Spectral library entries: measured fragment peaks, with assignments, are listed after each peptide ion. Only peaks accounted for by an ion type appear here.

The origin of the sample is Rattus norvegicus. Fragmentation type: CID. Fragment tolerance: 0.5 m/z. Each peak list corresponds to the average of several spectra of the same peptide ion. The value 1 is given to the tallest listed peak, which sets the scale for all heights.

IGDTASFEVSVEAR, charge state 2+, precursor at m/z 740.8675
    732.30(1.00) prec-H2O++
    789.50(0.96) y7+
    1023.60(0.92) y9+
    936.40(0.79) y8+
    561.30(0.75) y5+
    660.30(0.69) y6+
    1024.70(0.54) y9+ isotope
    937.50(0.42) y8+ isotope
    790.40(0.37) y7+ isotope
    692.40(0.31) b7+
    661.30(0.31) y6+ isotope
    674.30(0.30) b7-H2O+
    562.40(0.23) y5+ isotope
    375.40(0.23) y3+
    527.30(0.23) b6-H2O+
    1094.60(0.22) y10+
    246.20(0.18) y2+
    902.60(0.17) b9-H2O+
    474.50(0.15) y4+
    458.40(0.14) b5+
    693.60(0.14) b7+ isotope
    1095.60(0.13) y10+ isotope
Reliability: 99%